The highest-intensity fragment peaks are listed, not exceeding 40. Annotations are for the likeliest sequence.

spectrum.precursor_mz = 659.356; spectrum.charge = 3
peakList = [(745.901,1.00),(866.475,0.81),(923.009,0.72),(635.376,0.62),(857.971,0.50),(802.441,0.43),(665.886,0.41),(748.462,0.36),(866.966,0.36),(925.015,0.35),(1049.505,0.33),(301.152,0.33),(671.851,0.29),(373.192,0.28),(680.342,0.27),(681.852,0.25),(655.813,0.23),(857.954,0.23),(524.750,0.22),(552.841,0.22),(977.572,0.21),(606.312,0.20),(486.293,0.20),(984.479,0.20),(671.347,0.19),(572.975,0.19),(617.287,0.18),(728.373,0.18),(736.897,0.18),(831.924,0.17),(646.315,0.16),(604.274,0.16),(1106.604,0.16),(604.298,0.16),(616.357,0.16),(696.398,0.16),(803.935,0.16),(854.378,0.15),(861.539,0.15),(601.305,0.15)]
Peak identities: 635.38 y5+, 748.46 y6+ +I, 861.54 y7+ +I, 552.84 y9++ +KD, 665.89 y11++ +PE, 745.90 y12++ +C[Carbamidomethyl], 802.44 y13++ +I, 866.48 y14++ +Q, 923.01 y15++ +L, 373.19 b3+ +MLQ, 646.32 b5+ +IC[Carbamidomethyl], 671.35 b11++, 736.90 y12-H2O++, 857.95 y14-NH3++, 854.38 b7-H2O+, 696.40 internal-PEKDII, 671.85 b11++ M+1
Rank 1: MLQIC[Carbamidomethyl]PEKDIIVEFIK (0.99)
PTMs: carbamidomethylation on C5 | Chemical formula: C90H150N20O25S2 | Monoisotopic mass: 1975.0522 Da | Matched intensity: 54% | Backbone bonds with an ion: 9 of 15 | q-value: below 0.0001 | Precursor neutral mass: 1975.046 Da

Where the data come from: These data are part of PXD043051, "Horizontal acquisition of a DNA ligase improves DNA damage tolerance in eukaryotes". The sample originates from Adineta vaga. Conditions of this sample: material: whole animal soluble protein extract. The protein sample was treated with trypsin for digestion. Measured on timsTOF Pro.